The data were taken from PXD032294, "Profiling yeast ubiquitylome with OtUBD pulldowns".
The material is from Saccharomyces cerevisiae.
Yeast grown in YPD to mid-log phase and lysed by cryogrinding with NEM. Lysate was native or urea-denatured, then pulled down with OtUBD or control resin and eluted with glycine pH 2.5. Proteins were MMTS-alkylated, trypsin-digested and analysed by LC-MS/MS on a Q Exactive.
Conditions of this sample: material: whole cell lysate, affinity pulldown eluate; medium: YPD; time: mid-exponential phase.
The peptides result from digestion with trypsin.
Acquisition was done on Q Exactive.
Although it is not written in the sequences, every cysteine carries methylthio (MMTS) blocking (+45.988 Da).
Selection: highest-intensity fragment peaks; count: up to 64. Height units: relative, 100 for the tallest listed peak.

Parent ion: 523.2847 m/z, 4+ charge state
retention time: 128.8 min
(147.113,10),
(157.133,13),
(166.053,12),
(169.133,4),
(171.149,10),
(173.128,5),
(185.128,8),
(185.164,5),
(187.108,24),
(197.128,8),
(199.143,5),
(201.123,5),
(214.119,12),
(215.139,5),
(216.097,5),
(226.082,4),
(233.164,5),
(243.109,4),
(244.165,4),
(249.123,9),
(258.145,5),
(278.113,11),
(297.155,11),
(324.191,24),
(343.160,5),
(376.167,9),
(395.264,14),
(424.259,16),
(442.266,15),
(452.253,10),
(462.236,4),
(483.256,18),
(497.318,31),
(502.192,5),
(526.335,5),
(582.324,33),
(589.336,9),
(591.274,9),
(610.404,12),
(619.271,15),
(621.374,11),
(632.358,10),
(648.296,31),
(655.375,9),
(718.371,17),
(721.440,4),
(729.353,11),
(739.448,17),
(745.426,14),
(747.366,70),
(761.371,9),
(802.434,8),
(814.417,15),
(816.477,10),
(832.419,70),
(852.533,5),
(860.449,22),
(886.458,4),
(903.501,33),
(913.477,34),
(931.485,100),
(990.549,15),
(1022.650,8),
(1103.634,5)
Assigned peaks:
147.113  y1 +K
632.358  y5
816.477  y7 +AL
903.501  y8 +S
452.253  y8²⁺
990.549  y9 +S
1103.634  y10 +I
483.256  b5
582.324  b6 +V
Ranking:
1. KPEGAVYNQISSALEDLKK - high
PTMs: none
Molecular formula: C92H152N24O31
Calculated monoisotopic mass: 2089.1055 Da
Matched intensity: 15%
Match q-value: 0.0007
Protein: SMY2 homolog 2 (SYH1, Q02875)
Residues: 512-530
Precursor neutral mass: 2089.110 Da
Stretches of unproven order: K1-A5, Y7-Q9, A13-L14, E15-K18